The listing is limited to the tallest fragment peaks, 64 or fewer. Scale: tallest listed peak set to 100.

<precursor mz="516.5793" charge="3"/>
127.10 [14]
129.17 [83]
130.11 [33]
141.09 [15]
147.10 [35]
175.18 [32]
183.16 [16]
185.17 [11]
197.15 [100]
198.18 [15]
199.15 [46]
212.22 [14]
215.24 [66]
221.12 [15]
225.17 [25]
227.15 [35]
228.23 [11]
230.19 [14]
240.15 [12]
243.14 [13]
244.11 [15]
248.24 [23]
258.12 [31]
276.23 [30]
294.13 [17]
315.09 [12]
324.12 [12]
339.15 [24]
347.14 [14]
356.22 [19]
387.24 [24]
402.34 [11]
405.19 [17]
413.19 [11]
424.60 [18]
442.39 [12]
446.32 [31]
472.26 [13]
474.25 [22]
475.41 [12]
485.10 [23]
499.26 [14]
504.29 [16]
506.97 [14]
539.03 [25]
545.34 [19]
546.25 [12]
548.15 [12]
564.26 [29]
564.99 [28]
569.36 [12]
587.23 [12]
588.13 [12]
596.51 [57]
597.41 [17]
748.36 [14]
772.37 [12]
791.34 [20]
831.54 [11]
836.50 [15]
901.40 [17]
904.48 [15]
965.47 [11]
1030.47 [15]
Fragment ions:
129.17  y1-H2O
147.10  y1
215.24  a2
225.17  b2-H2O
243.14  b2
276.23  y2
339.15  b3-H2O
387.24  y3-H2O
405.19  y3
504.29  y4
548.15  y9^2+
596.51  y10^2+
836.50  y7
965.47  y8
Best match: ELNPEEGKM(ox)VEEK, 0.99
Modified residues: oxidation on M9
Formula: C64H106N16O26S
Precursor mass error: -1.6 ppm
Cleavages seen: 9 of 12
Organism: Mus musculus

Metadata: This sample is of Mus musculus origin. The study asks how inhibiting Hsp90 in the spinal cord changes mu-opioid receptor signaling and morphine pain relief in mice. For proteomics, spinal cord lysates from mice treated intrathecally with the Hsp90 inhibitor 17-AAG or with vehicle (3 mice each) were compared by label-free quantitative proteomics. The sample: material: spinal cord lysate; extract: SDS-PAGE gel slice, in-gel trypsin digest. Spectrometer: Orbitrap Fusion Lumos. Fragment m/z values are accurate only to about 0.5.